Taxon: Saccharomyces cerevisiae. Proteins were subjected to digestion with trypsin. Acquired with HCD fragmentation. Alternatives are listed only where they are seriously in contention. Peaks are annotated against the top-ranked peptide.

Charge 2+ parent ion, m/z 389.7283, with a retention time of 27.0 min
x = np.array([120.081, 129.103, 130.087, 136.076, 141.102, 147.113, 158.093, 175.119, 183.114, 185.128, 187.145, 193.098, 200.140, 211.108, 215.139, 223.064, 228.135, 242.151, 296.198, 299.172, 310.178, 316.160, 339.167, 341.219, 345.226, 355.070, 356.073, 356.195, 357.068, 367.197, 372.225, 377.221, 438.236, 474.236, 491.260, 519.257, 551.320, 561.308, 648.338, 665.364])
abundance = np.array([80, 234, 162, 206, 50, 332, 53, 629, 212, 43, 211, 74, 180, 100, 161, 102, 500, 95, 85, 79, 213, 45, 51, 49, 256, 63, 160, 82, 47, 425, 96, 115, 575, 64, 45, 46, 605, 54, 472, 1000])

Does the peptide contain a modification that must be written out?
No modifications to list.

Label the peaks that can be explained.
147.113 is y1 +K; 310.178 is y2 +Y; 367.197 is y3 +G; 438.236 is y4 +A; 551.320 is y5 +L; 665.364 is y6 +N; 228.135 is b2 +IN; 341.219 is b3 +L; 129.103 is y1-H2O; 130.087 is y1-NH3; 648.338 is y6-NH3; 211.108 is b2-NH3; 200.140 is a2; 185.128 is int(LA); 242.151 is int(LAG); 299.172 is int(NLA); 356.195 is int(NLAG); 136.076 is immonium Y

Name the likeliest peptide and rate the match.
INLAGYK [99%]

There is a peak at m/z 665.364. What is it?
m/z 665.364 is labelled y6, which refers to the last 6 residues (NLAGYK), charge 1+.

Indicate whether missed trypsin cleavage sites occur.
Zero.

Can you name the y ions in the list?
y1, y2, y3, y4, y5 and y6.